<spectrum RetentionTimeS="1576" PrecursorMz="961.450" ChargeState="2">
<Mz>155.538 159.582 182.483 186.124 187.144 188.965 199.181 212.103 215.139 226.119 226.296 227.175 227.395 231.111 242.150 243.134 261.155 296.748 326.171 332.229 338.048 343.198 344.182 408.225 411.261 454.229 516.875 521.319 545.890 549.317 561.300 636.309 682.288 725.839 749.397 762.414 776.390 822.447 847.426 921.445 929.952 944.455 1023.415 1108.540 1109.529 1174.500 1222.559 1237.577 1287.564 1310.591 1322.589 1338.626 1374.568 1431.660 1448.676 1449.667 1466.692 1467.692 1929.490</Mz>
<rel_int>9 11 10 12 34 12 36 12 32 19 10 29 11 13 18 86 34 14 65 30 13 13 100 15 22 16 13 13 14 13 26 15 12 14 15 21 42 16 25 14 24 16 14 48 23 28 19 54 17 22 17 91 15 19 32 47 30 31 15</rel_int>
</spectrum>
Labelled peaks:
- 261.155: y2
- 408.225: y3
- 636.309: y5
- 749.397: y6
- 227.175: b2
- 549.317: b5
- 1222.559: y11-CH4SO
- 199.181: a2
- 521.319: a5
First choice: IIANHSGM[Oxidation]SMDINNFNK (tentative, 45%); IIANHSGMSM[Oxidation]DINNFNK (tentative, 45%)
Positional isomers that this scan does not fully resolve.
Protein match: Beta-1,3-glucanase-like protein Glycoside hydrolase family 64 (Fjoh_4176, A5FC90); Protein positions: 573-589; Taxon: Flavobacterium johnsoniae
Likely co-fragmented peptide: LETIQTEFNASQNDGKK [z=2] - b2 243.134, y3 332.229, b3 344.182, y5 561.300, y7 776.390, y8 847.426, y10 1108.540, y11 1237.577, y12 1338.626, y13 1466.692

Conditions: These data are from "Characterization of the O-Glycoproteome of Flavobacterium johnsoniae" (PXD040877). The material is from Flavobacterium johnsoniae UW101. Conditions of this sample: strain: UW101; extract: SDS-PAGE gel bands, trypsin digest. The sample was digested using trypsin. Mass spectrometer used: Orbitrap Fusion Lumos.